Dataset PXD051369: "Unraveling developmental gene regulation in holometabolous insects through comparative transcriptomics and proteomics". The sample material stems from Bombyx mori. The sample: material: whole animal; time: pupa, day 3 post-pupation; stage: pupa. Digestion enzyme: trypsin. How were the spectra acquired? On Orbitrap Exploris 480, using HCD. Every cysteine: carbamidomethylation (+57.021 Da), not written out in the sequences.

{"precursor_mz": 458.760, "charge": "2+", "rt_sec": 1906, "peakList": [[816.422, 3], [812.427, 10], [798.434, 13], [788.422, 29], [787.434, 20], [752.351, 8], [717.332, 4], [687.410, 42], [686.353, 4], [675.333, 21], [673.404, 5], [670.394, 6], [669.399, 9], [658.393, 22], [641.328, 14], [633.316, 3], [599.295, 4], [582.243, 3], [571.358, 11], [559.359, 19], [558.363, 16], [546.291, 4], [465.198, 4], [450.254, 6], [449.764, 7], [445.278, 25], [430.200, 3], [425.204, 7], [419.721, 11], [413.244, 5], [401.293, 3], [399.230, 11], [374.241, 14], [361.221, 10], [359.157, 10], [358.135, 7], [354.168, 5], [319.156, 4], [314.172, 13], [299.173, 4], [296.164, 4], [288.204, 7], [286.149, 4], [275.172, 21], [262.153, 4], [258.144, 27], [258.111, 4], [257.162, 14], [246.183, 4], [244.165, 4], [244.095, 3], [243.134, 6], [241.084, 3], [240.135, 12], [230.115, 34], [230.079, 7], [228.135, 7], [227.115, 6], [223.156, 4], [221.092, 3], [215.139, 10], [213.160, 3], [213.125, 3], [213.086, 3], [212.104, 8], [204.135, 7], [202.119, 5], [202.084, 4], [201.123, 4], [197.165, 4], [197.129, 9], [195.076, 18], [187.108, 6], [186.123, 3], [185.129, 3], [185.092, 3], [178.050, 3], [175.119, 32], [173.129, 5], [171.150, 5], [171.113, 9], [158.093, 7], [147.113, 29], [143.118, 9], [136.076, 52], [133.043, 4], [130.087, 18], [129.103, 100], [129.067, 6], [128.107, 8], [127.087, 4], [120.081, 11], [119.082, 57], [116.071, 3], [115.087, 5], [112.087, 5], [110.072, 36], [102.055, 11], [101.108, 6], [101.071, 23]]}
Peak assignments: y_1-H2O = 129.10; y_6 = 687.41; b_2 = 230.12; y_1 = 147.11; y_2-NH3 = 258.14; y_4 = 445.28; imm Q = 101.07; y_2 = 275.17; y_1-NH3 = 130.09; y_5 = 558.36; y_2-H2O = 257.16; y_3 = 374.24; y_7-NH3 = 798.43; EIA internal = 314.17; y_7-H2O^2 = 399.23; imm E = 102.06; b_3 = 359.16; y_6-H2O = 669.40; b_2-H2O = 212.10; imm K = 101.11; EIAV internal = 413.24; a_2 = 202.12; EIA-H2O internal = 296.16; AVQ internal = 299.17; b_2-NH3 = 213.09
Top hit: TQEIAVQK [99%]
Modifications: none; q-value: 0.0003; Order taken from the database: T1-Q2